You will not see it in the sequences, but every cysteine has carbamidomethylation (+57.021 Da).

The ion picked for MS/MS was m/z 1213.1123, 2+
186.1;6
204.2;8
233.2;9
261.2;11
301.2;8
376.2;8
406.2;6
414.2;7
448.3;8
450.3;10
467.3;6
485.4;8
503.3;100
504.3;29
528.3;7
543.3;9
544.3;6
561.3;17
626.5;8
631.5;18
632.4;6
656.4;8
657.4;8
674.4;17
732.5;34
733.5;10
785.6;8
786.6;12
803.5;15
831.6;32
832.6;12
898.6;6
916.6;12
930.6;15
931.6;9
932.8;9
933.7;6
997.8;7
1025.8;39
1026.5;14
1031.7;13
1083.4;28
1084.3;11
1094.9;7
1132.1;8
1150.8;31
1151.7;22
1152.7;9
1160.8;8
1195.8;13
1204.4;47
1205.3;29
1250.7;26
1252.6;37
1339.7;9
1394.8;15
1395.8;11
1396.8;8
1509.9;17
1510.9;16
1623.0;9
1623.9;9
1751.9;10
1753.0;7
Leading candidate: FLDGQLELDEDGYVVTKPGTTK (almost certain)
Formula: C108H169N25O38; Calculated mass: 2424.2060 Da; Mass error: +1.7 ppm; Cleavages seen: 15 of 21; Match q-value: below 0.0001; Measured neutral mass: 2424.210 Da
Ions assigned: 406.2 y4+ | 503.3 y5+ | 631.5 y6+ | 732.5 y7+ | 831.6 y8+ | 930.6 y9+ | 1150.8 y11+ | 1394.8 y13+ | 1509.9 y14+ | 1623.0 y15+ | 1751.9 y16+ | 1025.8 y19++ | 1083.4 y20++ | 261.2 b2+ | 376.2 b3+ | 561.3 b5+ | 674.4 b6+ | 803.5 b7+ | 916.6 b8+ | 1031.7 b9+ | 1160.8 b10+ | 485.4 y5-H2O+ | 543.3 b5-H2O+ | 656.4 b6-H2O+ | 657.4 b6-NH3+ | 785.6 b7-H2O+ | 786.6 b7-NH3+ | 898.6 b8-H2O+ | 233.2 a2+ | 1204.4 parent-H2O++ | 504.3 y5+ M+1 | 632.4 y6+ M+1 | 733.5 y7+ M+1 | 832.6 y8+ M+1 | 931.6 y9+ M+1 | 1151.7 y11+ M+1 | 1395.8 y13+ M+1 | 1510.9 y14+ M+1 | 1623.9 y15+ M+1 | 1753.0 y16+ M+1

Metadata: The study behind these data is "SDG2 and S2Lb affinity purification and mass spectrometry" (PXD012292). The sample was sourced from Arabidopsis thaliana. Experimental condition: material: seedlings; time: 10 days old. The peptides result from digestion with trypsin. The peptides were measured on Orbitrap Fusion. Fragment tolerance: 0.5 m/z.